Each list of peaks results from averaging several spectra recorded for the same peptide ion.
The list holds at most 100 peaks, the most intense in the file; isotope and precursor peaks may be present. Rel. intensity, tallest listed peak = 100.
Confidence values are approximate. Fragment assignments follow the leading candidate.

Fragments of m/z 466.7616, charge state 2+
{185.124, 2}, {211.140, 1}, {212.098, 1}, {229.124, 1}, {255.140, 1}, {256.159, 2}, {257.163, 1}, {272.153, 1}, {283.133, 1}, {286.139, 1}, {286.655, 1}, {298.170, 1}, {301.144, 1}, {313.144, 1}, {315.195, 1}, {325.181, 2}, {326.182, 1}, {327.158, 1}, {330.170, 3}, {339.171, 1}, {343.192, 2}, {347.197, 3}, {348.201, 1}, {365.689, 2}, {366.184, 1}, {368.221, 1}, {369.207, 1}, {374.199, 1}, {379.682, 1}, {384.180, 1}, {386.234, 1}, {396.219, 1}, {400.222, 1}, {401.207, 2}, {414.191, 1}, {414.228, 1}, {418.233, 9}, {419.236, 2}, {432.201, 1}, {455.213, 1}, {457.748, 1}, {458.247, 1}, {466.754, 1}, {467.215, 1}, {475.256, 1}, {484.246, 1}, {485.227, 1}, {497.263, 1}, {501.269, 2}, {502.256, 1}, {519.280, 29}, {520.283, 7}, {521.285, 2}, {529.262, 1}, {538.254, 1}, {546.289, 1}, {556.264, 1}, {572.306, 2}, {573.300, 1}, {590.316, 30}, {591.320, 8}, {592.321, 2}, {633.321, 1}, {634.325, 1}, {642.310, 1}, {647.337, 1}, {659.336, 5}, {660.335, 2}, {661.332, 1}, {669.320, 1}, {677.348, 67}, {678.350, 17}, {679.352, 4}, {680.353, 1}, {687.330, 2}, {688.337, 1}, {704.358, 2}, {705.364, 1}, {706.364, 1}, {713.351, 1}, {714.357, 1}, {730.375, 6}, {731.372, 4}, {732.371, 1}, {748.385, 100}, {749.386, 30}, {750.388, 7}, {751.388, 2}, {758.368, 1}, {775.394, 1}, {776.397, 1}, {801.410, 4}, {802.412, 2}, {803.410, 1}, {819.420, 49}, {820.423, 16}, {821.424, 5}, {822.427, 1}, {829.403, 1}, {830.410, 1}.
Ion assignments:
347.20 → y3 +TAR
418.23 → y4 +A
519.28 → y5 +T
590.32 → y6 +A
677.35 → y7 +S
339.17 → y7++
748.39 → y8 +A
819.42 → y9 +A
185.12 → b2 +LA
256.16 → b3 +A
343.19 → b4 +S
414.23 → b5 +A
229.12 → y2-NH3
330.17 → y3-NH3
400.22 → y4-H2O
401.21 → y4-NH3
501.27 → y5-H2O
502.26 → y5-NH3
572.31 → y6-H2O
286.66 → y6-H2O++
659.34 → y7-H2O
730.38 → y8-H2O
365.69 → y8-H2O++
366.18 → y8-NH3++
801.41 → y9-H2O
325.18 → b4-H2O
396.22 → b5-H2O
497.26 → b6-H2O
315.20 → a4
386.23 → a5
457.75 → p-H2O++
466.75 → p++
301.14 → internal-AASA
257.16 → b3 M+1
326.18 → b4-H2O M+1
348.20 → y3 M+1
419.24 → y4 M+1
458.25 → p-H2O++ M+1
520.28 → y5 M+1
521.29 → y5 M+2
573.30 → y6-H2O M+1
591.32 → y6 M+1
592.32 → y6 M+2
660.34 → y7-H2O M+1
661.33 → y7-H2O M+2
678.35 → y7 M+1
679.35 → y7 M+2
680.35 → y7 M+3
731.37 → y8-H2O M+1
732.37 → y8-H2O M+2
749.39 → y8 M+1
750.39 → y8 M+2
751.39 → y8 M+3
802.41 → y9-H2O M+1
803.41 → y9-H2O M+2
820.42 → y9 M+1
821.42 → y9 M+2
822.43 → y9 M+3
What it could be: {"LAASATATAR": "99%"}
Chemical formula: C38H69N13O14 | Monoisotopic mass: 931.5087 Da | Backbone bonds with an ion: 7 of 9

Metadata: Organism: Zea mays. For these spectra the fragmentation method was CID.